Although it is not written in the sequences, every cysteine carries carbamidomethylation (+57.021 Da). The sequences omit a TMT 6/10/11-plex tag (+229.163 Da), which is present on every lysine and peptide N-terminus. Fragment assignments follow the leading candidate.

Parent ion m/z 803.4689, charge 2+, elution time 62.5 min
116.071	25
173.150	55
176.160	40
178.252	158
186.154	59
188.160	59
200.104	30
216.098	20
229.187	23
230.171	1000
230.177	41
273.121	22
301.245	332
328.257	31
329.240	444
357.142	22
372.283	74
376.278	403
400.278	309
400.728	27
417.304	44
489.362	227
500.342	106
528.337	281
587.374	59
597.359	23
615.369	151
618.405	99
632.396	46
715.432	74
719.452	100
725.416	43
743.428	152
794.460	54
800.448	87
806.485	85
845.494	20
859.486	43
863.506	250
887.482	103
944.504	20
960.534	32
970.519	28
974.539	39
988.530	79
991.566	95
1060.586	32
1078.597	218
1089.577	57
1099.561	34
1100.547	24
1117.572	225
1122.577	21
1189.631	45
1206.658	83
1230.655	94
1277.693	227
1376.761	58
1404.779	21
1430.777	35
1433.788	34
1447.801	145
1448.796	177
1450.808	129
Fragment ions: [(200.104, "int(AQ)"), (216.098, "int(QS)"), (230.171, "whole tag"), (273.121, "int(SQG)"), (301.245, "a1"), (329.240, "b1"), (372.283, "a2"), (376.278, "y1"), (400.278, "b2"), (489.362, "y2"), (500.342, "a3"), (528.337, "b3"), (587.374, "a4"), (597.359, "b4-H2O"), (615.369, "b4"), (618.405, "y3"), (715.432, "a5"), (719.452, "y4"), (725.416, "b5-H2O"), (743.428, "b5"), (794.460, "parent-H2O++"), (800.448, "b6"), (806.485, "y5"), (845.494, "y6-H2O"), (859.486, "a7"), (863.506, "y6"), (887.482, "b7"), (960.534, "a8"), (970.519, "b8-H2O"), (974.539, "y7-NH3"), (988.530, "b8"), (991.566, "y7"), (1060.586, "y8-H2O"), (1078.597, "y8"), (1089.577, "a9"), (1099.561, "b9-H2O"), (1100.547, "b9-NH3"), (1117.572, "b9"), (1189.631, "y9-NH3"), (1206.658, "y9"), (1230.655, "b10"), (1277.693, "y10")]
Matches:
1. VAQSQGSTEIK (99%)
PTMs: only the fixed ones; Chemical formula: C63[13C]8H122N16[15N]2O23; Precursor mass error: +5.8 ppm; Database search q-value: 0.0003; Cleavage: one end was not made by the enzyme; Order not fixed by the main ion series: none

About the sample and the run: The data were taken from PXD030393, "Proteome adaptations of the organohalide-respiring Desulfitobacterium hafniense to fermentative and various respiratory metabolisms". Sample species: Desulfitobacterium hafniense DCB-2. Protease: trypsin. Instrument: Orbitrap Fusion Lumos (fragmentation by HCD).